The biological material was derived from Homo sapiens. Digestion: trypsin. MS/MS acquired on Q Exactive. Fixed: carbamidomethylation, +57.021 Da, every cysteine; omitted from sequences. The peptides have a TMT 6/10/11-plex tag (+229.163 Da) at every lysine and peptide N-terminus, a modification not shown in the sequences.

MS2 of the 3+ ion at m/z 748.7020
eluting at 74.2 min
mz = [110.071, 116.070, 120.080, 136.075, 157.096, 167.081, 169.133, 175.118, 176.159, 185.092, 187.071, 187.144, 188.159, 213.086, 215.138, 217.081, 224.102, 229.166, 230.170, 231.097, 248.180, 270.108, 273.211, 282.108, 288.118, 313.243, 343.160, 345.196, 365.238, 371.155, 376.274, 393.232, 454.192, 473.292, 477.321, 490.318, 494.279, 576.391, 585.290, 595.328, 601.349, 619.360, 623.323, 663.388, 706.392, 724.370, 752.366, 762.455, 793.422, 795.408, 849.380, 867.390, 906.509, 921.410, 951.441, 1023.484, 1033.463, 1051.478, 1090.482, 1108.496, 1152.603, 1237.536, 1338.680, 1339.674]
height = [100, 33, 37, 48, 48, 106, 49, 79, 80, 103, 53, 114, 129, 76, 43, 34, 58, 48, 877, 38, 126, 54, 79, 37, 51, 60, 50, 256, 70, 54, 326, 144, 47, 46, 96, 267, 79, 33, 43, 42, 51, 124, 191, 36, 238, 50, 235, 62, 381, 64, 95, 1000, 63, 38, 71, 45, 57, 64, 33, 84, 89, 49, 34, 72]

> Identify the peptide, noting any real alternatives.
YTEEDPSGETLSSENK
Assignment confidence: firm

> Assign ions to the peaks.
376.274 y1+ | 490.318 y2+ | 619.360 y3+ | 706.392 y4+ | 793.422 y5+ | 906.509 y6+ | 393.232 b1+ | 494.279 b2+ | 623.323 b3+ | 752.366 b4+ | 867.390 b5+ | 1051.478 b7+ | 1108.496 b8+ | 1237.536 b9+ | 473.292 y2-NH3+ | 601.349 y3-H2O+ | 849.380 b5-H2O+ | 1033.463 b7-H2O+ | 1090.482 b8-H2O+ | 365.238 a1+ | 595.328 a3+ | 724.370 a4+ | 1023.484 a7+ | 157.096 int. PS-CO | 167.081 int. PS-H2O | 185.092 int. PS | 187.071 int. GE | 187.144 int. TL-CO | 213.086 int. DP | 215.138 int. TL | 217.081 int. SE | 231.097 int. TE | 270.108 int. GET-H2O | 288.118 int. GET | 371.155 int. PSGE | 585.290 int. PSGETL | 136.075 Y immonium | 230.170 intact tag

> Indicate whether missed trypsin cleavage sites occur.
There are none.